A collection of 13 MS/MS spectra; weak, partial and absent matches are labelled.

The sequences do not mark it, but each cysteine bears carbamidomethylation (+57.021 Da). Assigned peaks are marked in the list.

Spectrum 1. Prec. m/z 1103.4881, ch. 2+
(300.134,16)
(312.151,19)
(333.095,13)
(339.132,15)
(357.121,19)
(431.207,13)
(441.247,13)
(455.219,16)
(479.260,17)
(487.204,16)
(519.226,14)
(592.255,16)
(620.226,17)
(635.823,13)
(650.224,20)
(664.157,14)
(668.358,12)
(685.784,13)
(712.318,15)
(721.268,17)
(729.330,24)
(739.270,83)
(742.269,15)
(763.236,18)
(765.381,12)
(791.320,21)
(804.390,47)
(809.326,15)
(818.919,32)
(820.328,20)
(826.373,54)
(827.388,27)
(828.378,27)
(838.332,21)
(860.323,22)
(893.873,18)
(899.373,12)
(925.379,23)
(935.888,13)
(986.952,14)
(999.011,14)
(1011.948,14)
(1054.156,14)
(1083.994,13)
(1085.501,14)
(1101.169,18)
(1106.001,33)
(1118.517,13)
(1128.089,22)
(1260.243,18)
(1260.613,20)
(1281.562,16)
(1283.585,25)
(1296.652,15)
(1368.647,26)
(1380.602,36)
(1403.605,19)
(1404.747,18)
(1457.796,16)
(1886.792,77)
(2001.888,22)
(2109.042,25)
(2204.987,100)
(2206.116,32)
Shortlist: not identified

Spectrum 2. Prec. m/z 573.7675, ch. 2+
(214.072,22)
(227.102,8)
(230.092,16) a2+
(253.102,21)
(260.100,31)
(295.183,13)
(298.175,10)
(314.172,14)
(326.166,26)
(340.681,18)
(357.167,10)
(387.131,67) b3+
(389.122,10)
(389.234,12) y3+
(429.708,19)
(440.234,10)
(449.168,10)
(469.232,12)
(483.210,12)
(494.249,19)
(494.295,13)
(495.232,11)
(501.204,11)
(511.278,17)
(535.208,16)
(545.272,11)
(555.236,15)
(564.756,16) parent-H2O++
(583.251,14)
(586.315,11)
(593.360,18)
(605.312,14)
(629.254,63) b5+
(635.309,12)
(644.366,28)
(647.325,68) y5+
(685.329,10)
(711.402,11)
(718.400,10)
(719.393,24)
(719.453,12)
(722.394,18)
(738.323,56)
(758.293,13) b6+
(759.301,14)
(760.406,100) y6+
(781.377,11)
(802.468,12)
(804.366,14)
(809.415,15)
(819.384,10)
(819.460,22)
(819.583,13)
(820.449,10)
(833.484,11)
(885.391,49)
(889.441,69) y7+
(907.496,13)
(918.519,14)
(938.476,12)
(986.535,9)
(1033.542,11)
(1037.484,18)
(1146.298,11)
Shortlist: {"(+26)-CAELEEELK": "90%"}
Cleavages seen: 5 of 8
From protein: Tropomyosin alpha-1 chain (Tpm1, P58771)
Species: Mus musculus

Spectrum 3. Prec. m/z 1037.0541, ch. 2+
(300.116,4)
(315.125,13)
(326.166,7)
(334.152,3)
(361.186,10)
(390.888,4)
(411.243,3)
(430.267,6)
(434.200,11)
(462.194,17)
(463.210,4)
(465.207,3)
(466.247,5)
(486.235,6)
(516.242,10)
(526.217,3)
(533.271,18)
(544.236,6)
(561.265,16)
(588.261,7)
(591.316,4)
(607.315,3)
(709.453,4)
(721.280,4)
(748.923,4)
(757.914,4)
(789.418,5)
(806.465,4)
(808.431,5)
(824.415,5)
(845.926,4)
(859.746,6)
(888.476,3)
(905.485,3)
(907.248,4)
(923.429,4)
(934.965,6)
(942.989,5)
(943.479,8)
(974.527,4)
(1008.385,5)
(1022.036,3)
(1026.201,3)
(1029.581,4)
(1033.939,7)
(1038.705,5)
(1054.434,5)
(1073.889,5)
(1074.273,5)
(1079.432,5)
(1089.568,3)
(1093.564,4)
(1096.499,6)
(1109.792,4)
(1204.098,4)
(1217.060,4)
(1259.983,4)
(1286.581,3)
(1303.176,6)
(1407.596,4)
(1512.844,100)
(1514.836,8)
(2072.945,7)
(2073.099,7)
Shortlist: unidentified

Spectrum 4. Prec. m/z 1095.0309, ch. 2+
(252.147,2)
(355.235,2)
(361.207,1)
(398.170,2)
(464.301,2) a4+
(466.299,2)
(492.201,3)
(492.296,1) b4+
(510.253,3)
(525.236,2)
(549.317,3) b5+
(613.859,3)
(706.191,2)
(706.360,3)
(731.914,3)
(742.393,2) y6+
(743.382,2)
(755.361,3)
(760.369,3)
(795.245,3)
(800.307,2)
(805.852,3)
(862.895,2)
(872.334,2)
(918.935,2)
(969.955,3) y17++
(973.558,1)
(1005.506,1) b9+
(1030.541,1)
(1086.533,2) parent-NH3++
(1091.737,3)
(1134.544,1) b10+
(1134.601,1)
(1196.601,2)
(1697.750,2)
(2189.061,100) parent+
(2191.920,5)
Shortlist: {"HIQIGPTEEEPSEYFVTGR": "90%"}
Formula: C97H145N25O33
Cleavages seen: 6 of 18
From protein: Synemin (Synm, Q70IV5)
Species: Mus musculus

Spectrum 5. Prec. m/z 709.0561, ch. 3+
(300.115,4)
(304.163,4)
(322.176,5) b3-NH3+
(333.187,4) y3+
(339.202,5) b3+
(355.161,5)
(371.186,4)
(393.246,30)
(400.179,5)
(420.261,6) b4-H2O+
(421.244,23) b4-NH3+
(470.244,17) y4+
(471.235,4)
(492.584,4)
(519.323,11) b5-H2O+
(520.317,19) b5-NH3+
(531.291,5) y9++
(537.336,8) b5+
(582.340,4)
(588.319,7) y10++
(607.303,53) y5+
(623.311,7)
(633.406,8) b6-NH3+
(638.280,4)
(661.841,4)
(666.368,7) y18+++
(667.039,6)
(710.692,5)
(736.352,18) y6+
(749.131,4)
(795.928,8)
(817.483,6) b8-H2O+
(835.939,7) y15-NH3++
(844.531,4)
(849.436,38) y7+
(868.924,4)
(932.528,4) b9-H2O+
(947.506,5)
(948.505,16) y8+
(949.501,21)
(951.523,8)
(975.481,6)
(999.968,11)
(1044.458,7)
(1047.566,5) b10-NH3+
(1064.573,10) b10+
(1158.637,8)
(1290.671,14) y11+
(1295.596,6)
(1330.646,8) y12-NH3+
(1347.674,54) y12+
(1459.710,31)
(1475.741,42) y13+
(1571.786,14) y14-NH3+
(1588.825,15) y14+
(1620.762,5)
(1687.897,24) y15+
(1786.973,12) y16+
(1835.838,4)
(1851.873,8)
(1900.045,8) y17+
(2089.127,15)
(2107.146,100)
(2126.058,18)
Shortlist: {"QPLVVLQGN(deam)NIVLEHHASR": "90%", "QPLVVLQGNN(deam)IVLEHHASR": "5%"}
Formula: C93H153N29O28
Cleavages seen: 16 of 18
From protein: Basement membrane-specific heparan sulfate proteoglycan core protein (Hspg2, Q05793)
Species: Mus musculus

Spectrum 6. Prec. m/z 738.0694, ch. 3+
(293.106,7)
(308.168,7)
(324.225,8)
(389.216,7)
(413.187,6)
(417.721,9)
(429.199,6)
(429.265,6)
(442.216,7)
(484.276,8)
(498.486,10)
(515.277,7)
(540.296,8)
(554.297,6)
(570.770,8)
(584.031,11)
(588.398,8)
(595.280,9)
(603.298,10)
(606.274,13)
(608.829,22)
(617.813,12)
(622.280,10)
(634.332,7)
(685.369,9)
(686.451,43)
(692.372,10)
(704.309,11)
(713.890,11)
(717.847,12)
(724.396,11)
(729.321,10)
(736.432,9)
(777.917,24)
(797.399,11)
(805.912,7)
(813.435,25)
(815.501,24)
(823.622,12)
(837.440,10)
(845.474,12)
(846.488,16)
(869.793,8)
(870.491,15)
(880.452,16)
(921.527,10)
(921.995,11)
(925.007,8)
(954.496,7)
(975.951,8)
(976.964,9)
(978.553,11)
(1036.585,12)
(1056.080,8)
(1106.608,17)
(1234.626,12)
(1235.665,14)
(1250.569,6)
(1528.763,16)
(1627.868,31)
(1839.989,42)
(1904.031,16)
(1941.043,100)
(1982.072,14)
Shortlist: unassigned

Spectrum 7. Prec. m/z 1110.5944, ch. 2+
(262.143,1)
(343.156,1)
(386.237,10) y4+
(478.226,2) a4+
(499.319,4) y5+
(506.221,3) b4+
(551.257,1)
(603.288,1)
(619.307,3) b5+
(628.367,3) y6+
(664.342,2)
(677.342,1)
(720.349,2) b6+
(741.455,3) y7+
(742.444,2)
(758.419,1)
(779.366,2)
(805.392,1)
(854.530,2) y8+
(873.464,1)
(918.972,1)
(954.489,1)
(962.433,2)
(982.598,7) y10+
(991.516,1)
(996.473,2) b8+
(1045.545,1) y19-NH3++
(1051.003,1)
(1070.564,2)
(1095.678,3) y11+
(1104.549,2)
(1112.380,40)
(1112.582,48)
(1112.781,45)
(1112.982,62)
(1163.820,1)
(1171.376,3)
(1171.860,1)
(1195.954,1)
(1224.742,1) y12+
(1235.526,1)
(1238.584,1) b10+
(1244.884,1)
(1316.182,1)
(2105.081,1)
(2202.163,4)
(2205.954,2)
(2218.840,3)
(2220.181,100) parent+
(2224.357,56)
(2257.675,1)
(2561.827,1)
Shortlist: {"LYN(deam)NITFEELGALLEIPAAK": "45%", "LYNN(deam)ITFEELGALLEIPAAK": "40%"}
From protein: COP9 signalosome complex subunit 4 (Cops4, O88544)
Species: Mus musculus

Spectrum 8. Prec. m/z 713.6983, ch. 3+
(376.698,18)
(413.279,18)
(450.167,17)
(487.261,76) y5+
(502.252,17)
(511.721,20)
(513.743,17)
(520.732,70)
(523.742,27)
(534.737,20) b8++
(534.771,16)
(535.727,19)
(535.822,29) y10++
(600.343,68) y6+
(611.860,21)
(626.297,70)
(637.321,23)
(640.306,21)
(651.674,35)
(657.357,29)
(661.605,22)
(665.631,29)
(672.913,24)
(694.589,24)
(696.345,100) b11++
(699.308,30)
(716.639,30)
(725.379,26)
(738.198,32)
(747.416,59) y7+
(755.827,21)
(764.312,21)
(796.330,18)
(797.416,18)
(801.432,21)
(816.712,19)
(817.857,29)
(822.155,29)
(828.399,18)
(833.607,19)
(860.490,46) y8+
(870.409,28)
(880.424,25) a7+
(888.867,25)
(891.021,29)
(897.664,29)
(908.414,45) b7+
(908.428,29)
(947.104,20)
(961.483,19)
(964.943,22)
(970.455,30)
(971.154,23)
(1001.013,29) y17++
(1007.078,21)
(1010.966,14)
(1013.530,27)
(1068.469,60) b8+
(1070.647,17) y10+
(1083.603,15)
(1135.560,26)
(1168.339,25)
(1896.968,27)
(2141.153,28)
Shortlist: {"HCFVHNLCPLLFLAPSGR with an M+1 precursor": "90%"}
Formula: C97H148N28O23S2
Cleavages seen: 7 of 17
From protein: Single-strand selective monofunctional uracil DNA glycosylase (Smug1, Q6P5C5)
Species: Mus musculus

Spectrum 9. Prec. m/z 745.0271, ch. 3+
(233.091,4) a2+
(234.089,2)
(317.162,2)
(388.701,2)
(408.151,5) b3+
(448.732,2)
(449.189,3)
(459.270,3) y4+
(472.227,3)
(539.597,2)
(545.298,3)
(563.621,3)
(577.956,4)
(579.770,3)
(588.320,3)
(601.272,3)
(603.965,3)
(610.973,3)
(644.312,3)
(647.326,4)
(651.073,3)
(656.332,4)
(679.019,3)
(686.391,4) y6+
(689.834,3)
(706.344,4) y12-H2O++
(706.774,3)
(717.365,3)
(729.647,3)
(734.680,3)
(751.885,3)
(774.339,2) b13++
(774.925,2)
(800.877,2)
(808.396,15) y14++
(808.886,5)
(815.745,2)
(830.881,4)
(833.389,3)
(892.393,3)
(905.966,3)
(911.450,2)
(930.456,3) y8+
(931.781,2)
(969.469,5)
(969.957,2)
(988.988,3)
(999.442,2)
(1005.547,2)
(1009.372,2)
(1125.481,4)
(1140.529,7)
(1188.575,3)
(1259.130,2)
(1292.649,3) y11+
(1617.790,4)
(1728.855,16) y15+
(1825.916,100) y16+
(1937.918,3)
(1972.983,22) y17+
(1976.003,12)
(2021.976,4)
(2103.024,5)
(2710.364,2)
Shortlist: {"MEFPLN(deam)AHFSKDEVQNAVR": "85%"}
Formula: C98H149N27O31S
Cleavages seen: 8 of 18
From protein: Collagen alpha-3(VI) chain (Col6a3, E9PWQ3)
Species: Mus musculus

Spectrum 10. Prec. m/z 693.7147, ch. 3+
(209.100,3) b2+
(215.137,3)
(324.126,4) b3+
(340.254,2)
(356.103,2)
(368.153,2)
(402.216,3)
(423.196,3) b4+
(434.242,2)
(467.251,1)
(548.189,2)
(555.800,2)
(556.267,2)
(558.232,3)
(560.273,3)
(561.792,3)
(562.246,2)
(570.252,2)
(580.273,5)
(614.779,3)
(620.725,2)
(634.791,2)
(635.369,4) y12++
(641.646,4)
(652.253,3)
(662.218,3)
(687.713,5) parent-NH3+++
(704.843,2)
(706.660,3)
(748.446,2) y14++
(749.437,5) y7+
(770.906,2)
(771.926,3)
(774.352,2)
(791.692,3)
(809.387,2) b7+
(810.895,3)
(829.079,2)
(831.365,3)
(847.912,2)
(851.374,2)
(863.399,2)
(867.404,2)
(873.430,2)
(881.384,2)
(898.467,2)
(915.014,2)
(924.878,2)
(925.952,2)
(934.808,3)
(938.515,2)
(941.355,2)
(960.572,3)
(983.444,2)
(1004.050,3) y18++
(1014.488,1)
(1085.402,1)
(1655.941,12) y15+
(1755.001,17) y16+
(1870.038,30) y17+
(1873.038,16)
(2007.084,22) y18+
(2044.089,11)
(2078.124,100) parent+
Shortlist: {"AHDVCLLGPRPLPPSPPVR with an M+1 precursor": "60%"}

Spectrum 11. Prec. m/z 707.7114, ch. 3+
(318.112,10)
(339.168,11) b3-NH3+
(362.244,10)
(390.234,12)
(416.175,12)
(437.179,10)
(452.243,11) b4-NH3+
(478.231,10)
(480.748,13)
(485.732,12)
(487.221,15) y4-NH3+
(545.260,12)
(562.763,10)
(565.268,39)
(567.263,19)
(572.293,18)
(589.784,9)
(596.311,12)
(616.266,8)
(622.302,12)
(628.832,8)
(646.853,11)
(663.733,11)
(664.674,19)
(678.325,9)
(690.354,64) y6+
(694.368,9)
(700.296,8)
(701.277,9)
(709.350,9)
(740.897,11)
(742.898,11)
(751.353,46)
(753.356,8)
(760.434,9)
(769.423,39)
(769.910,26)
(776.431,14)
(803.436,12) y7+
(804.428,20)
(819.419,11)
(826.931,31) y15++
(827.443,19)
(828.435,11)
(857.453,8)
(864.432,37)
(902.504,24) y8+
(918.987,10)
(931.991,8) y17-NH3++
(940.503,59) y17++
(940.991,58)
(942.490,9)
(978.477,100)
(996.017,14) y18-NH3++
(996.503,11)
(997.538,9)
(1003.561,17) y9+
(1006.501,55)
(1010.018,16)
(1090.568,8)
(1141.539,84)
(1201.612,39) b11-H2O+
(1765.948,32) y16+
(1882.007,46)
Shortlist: {"LQNLDALTNLTVLSVQSNR with a sodium ion in place of a proton (+21.982 Da); the site is not settled": "40%"}

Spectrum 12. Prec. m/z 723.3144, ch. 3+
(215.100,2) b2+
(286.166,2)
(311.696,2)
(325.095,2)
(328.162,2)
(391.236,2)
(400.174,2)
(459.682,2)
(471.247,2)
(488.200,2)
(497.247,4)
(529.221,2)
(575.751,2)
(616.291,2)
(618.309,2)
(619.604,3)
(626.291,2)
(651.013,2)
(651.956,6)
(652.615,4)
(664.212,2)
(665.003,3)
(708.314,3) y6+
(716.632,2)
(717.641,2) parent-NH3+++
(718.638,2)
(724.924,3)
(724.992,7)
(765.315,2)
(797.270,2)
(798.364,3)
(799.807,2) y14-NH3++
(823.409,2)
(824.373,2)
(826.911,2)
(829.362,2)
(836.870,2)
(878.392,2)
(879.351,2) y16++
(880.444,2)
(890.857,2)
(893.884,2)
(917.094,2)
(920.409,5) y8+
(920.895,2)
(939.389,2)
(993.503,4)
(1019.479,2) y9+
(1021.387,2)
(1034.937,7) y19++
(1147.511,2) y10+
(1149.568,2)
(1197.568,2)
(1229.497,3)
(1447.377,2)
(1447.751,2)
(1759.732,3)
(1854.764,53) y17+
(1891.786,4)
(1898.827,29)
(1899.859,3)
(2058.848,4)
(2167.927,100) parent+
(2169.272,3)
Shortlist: {"VDVPAADLSDQVPDTDSETR + a calcium ion in place of two protons (+37.947 Da) (site open)": "40%"}

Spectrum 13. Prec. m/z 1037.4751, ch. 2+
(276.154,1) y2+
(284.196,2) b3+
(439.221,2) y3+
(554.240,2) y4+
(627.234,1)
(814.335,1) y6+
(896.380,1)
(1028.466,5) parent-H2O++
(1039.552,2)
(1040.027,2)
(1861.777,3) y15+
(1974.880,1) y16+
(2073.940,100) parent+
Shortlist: {"VLAVNQENEQLMEDYEK with a sodium ion in place of a proton (+21.982 Da); the site is not settled": "40%"}

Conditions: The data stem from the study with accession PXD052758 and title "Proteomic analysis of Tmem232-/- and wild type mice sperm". Organism of origin: Mus musculus. The study asks how loss of the transmembrane protein TMEM232 causes immotile, malformed sperm and male infertility in mice. Sperm from caudal epididymides of three Tmem232 knockout and three wild-type adult mice were compared by TMT-labelled quantitative proteomics. Proteolysis was carried out with trypsin. The instrument was timsTOF Pro. Note that fragments of known charge are reported as if singly charged.